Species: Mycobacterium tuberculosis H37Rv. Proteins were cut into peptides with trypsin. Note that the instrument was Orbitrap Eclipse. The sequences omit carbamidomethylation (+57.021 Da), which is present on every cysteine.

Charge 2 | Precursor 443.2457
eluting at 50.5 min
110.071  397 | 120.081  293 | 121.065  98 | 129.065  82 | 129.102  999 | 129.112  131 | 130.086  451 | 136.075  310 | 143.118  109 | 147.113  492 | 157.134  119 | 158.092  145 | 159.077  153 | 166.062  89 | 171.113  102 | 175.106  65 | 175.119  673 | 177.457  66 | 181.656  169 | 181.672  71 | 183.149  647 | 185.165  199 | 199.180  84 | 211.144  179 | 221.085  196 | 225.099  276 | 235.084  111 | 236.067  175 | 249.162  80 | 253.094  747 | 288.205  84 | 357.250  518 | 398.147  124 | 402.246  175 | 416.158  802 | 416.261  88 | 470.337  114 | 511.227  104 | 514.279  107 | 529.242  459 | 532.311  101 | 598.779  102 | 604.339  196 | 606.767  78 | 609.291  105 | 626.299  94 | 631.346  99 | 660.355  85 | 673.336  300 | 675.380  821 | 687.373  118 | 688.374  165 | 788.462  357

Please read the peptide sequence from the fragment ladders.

Precursor m/z 443.2457, charge 2+, neutral mass 884.477 Da.

y series | from C-terminus | start H2O + H+ (19.018):
y1 147.113: +128.095 = K
y3 357.250: +210.137 = a gap that could be L/I + P
y4 470.337: +113.087 = L/I
Taking the last y ion from MH+ leaves 415.15 = unidentified residues

b series, N-terminal end first, starting from the mass of a proton (1.007):
b2 253.094: +252.087 = a gap that could be D + H
b3 416.158: +163.064 = Y
b4 529.242: +113.084 = L/I
b5 626.299: +97.057 = P
Taking water and the last b ion from MH+ leaves 241.17 = a gap that could be K + L/I

Between the cleavages of b 626.299 and y 147.113, by the precursor mass: 113.08 = L/I

What the steps support is [gap 252.087]YLPLK; they leave the rest open. Read L as L or I.

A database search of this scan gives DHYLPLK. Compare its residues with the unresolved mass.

The gap of 252.087 is DH, calculated 252.086.
Its calculated mass is 884.476 Da, and the precursor gives 884.477.

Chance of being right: 0.99
Ion assignments: 129.10 y1-H2O+, 416.16 b3+, 253.09 b2+, 357.25 y3+, 147.11 y1+, 529.24 b4+, 130.09 y1-NH3+, 110.07 immonium H, 136.08 immonium Y, 225.10 a2+, 398.15 b3-H2O+, 470.34 y4+, 235.08 b2-H2O+, 511.23 b4-H2O+, 626.30 b5+